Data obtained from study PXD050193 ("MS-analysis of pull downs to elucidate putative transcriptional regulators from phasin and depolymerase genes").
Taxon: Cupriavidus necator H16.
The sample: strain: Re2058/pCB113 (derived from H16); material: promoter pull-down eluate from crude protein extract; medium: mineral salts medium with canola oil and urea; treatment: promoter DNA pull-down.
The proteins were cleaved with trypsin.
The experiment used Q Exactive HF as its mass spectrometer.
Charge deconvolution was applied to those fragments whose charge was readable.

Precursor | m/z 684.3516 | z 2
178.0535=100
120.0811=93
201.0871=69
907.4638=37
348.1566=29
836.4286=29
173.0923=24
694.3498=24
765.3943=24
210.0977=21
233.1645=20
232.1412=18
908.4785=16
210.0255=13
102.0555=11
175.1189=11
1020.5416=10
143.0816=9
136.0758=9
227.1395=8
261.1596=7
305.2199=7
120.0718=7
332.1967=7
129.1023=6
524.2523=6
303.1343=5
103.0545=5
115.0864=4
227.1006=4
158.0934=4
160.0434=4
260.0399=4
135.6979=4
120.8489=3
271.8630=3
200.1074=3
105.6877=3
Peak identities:
175.1189 → y1
232.1412 → y2
524.2523 → y4
694.3498 → y6
765.3943 → y7
836.4286 → y8
907.4638 → y9
1020.5416 → y10
201.0871 → b2
348.1566 → b3
158.0934 → y1-NH3
173.0923 → a2
115.0864 → internal AA-CO
143.0816 → internal AA
233.1645 → internal FI-CO
261.1596 → internal FI
332.1967 → internal FIA
102.0555 → imm E
120.0811 → imm F
136.0758 → imm Y
Sequence: AEFIAAAGLYEGR
Conf.: confident, 99%
Formula: C62H94N16O19
Theoretical neutral mass: 1366.6881 Da
Intensity explained: 67%
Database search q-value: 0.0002
Protein match: DNA topoisomerase (topB, Q0K5G1)
Protein positions: 224-236
Observed mass: 1366.689 Da